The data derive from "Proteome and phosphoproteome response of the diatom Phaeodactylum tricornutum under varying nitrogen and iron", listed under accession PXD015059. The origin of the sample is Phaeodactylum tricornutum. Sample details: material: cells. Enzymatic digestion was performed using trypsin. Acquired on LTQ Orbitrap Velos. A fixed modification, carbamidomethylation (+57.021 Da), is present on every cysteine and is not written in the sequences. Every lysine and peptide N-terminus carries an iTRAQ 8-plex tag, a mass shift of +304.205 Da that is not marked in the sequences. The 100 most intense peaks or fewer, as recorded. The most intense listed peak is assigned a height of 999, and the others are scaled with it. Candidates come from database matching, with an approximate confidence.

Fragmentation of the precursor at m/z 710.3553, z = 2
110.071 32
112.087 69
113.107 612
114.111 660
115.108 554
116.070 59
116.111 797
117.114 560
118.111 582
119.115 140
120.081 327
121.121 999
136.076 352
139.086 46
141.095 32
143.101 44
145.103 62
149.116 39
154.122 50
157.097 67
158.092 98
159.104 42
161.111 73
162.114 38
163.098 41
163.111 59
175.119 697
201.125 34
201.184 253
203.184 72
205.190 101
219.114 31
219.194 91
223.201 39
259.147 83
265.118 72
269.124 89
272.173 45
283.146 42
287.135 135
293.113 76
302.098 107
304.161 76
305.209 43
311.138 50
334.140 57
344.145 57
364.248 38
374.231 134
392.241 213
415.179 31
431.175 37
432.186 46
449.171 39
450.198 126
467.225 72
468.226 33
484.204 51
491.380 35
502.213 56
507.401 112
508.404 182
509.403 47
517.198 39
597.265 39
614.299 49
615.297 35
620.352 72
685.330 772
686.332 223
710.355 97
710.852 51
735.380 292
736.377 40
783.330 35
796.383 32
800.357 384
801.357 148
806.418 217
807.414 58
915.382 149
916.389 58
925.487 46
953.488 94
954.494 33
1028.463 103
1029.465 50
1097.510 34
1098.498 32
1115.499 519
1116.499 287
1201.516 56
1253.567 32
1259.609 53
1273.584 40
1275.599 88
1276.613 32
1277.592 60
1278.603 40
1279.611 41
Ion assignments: 175.119 y1 +R; 304.161 y2 +E; 467.225 y3 +Y; 614.299 y4 +F; 685.330 y5 +A; 800.357 y6 +D; 915.382 y7 +D; 1028.463 y8 +I; 392.241 b1 +S; 620.352 b3 +ID; 735.380 b4 +D; 806.418 b5 +A; 953.488 b6 +F; 158.092 y1-NH3; 287.135 y2-NH3; 450.198 y3-NH3; 597.265 y4-NH3; 783.330 y6-NH3; 364.248 a1; 925.487 a6; 710.355 parent^2+; 219.114 int AF; 265.118 int YE-CO; 283.146 int FY-CO; 293.113 int YE; 302.098 int DDA; 311.138 int FY; 334.140 int DAF; 344.145 int IDD; 415.179 int IDDA; 112.087 imm. R-NH3; 136.076 imm. Y; 113.107 reporter ion; 114.111 reporter ion; 115.108 reporter ion; 116.111 reporter ion; 117.114 reporter ion; 118.111 reporter ion; 119.115 reporter ion; 121.121 reporter ion; 468.226 y3 isotope; 615.297 y4 isotope; 686.332 y5 isotope; 710.852 parent^2+ isotope; 736.377 b4 isotope; 801.357 y6 isotope; 807.414 b5 isotope; 916.389 y7 isotope; 954.494 b6 isotope; 1029.465 y8 isotope
Best hit: SIDDAFYER, probability 0.99
PTMs: only the fixed ones
Molecular formula: C56[13C]7H94N15[15N]O21
Calculated monoisotopic mass: 1418.6985 Da
Mass error: -1.7 ppm
Share of listed intensity explained: 72%
Cleavages seen: 8 of 8
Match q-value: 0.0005
Protein: V-type proton ATPase subunit (PHATR_21030, B5Y3H8)
Position in protein: 316-324
Species: Phaeodactylum tricornutum
Observed mass: 1418.696 Da
Order not fixed by the main ion series: none